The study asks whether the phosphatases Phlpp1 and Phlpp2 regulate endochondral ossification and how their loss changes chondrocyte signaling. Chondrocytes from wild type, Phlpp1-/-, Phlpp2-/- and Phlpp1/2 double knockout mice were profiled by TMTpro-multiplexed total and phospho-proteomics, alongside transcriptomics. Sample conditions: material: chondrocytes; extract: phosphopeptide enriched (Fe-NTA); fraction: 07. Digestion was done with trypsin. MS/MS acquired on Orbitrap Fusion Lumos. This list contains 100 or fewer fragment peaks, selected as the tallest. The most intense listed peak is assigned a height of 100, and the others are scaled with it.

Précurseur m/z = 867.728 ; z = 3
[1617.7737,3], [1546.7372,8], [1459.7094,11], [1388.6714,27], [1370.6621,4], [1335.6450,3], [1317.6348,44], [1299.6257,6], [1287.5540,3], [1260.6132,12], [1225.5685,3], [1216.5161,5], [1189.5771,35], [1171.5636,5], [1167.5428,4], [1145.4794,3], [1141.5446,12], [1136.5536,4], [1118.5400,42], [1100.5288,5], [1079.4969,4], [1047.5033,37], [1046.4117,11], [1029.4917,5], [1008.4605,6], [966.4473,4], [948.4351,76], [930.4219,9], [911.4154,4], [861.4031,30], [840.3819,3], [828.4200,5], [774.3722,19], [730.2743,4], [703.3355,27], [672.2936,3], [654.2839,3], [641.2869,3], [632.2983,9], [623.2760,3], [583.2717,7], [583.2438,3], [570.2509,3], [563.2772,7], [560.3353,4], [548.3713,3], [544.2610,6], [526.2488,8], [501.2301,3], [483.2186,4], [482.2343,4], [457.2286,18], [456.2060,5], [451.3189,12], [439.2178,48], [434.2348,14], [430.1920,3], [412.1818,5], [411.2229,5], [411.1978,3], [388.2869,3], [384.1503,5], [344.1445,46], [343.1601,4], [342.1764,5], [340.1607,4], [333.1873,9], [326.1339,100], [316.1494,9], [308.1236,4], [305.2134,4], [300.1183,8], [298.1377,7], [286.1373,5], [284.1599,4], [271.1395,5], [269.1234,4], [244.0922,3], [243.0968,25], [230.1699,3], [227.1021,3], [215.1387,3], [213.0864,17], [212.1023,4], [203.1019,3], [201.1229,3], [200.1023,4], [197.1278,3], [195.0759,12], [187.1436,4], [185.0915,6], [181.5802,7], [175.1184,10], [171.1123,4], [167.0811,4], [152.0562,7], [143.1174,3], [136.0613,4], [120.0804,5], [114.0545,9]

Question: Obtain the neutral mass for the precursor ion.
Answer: 2600.162 Da; that is (m/z − 1.00728) times 3.

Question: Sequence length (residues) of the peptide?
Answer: Peptide length = 28 residues.

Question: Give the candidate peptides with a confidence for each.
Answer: [Acetyl]-AETLSGLGDASAAGAAAVSSAAS[Phospho]ETGTR
How sure: confident, 99%
Lower-ranked matches: none

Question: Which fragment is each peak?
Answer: b1 (114.0545) | GL-CO internal (143.1174) | GL internal (171.1123) | y1 (175.1184) | TL-CO internal (187.1436) | TL-H2O internal (197.1278) | AAG internal (200.1023) | LS internal (201.1229) | TL internal (215.1387) | b2 (243.0968) | GDA internal (244.0922) | AAGA internal (271.1395) | LGD internal (286.1373) | a3 (316.1494) | b3-H2O (326.1339) | y3 (333.1873) | GLGD internal (343.1601) | b3 (344.1445) | y4 (434.2348) | b4-H2O (439.2178) | b4 (457.2286) | b5-H2O (526.2488) | b5 (544.2610) | y5 (563.2772) | b6-H2O (583.2717) | y6-H3PO4 (632.2983) | y7-H3PO4 (703.3355) | y6 (730.2743) | y8-H3PO4 (774.3722) | y9-H3PO4 (861.4031) | y10-H3PO4 (948.4351) | y10 (1046.4117) | y11-H3PO4 (1047.5033) | y12-H3PO4 (1118.5400) | y11 (1145.4794) | y13-H3PO4 (1189.5771) | y12 (1216.5161) | b14-H2O (1225.5685) | y14-H3PO4 (1260.6132) | y13 (1287.5540) | y15-H3PO4 (1317.6348) | y16-H3PO4 (1388.6714) | y17-H3PO4 (1459.7094) | y18-H3PO4 (1546.7372) | y19-H3PO4 (1617.7737)